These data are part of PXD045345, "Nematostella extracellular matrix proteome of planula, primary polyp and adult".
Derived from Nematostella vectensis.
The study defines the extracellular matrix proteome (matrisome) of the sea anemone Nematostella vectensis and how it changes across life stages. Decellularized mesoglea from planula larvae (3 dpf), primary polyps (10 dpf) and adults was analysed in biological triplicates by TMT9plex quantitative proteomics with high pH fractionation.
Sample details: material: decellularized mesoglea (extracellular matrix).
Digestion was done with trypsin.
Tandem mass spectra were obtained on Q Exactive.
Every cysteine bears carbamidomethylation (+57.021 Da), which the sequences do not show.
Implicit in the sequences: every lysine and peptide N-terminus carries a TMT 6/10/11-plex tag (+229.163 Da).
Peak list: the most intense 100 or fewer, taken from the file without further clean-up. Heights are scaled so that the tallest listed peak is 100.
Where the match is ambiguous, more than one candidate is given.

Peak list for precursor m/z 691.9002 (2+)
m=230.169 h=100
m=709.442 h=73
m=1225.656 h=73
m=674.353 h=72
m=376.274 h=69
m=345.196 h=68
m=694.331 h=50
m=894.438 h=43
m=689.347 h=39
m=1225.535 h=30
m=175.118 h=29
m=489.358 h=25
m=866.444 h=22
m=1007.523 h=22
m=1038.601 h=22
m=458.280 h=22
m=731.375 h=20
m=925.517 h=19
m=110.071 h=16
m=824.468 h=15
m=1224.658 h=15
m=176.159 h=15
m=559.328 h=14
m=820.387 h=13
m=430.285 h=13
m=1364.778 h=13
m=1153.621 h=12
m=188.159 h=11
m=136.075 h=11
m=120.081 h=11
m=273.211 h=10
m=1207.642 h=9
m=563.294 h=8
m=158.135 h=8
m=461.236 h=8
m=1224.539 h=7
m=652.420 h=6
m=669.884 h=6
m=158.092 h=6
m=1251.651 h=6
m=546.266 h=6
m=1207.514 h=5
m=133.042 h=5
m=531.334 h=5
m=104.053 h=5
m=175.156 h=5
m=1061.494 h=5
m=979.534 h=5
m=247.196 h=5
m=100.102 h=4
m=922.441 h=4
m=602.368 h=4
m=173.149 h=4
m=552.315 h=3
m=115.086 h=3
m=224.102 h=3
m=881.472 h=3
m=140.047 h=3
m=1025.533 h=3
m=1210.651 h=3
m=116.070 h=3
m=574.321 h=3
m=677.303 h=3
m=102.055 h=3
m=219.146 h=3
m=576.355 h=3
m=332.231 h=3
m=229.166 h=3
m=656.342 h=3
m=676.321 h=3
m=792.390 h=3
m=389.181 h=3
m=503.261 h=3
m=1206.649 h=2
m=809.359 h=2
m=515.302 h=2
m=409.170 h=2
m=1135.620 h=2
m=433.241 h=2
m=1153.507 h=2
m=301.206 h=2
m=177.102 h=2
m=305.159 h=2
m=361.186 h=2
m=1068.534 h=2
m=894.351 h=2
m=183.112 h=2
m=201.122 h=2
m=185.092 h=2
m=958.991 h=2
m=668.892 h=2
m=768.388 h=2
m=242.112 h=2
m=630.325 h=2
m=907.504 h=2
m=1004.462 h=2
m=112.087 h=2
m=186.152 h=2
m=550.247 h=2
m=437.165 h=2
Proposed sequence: DLTDGYIK
Conf.: almost certain
PTMs: only the fixed ones
Calculated monoisotopic mass: 1381.7859 Da
Error: -0.0 ppm
Matched intensity: 54%
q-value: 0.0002
Protein match: Steroid 21-hydroxylase (NEMVEDRAFT_v1g234969, A7S5T4)
Measured neutral mass: 1381.786 Da
Residues whose order the peaks leave open: none
Identified fragments:
| m/z | ion |
|---|---|
| 376.27 | y1+ |
| 489.36 | y2+ |
| 652.42 | y3+ |
| 709.44 | y4+ |
| 824.47 | y5+ |
| 925.52 | y6+ |
| 1038.60 | y7+ |
| 345.20 | b1+ |
| 458.28 | b2+ |
| 559.33 | b3+ |
| 674.35 | b4+ |
| 731.38 | b5+ |
| 894.44 | b6+ |
| 1007.52 | b7+ |
| 907.50 | y6-H2O+ |
| 656.34 | b4-H2O+ |
| 430.29 | a2+ |
| 531.33 | a3+ |
| 866.44 | a6+ |
| 437.17 | int. TDGY |
| 136.08 | Imm-Y |
| 230.17 | cleaved tag |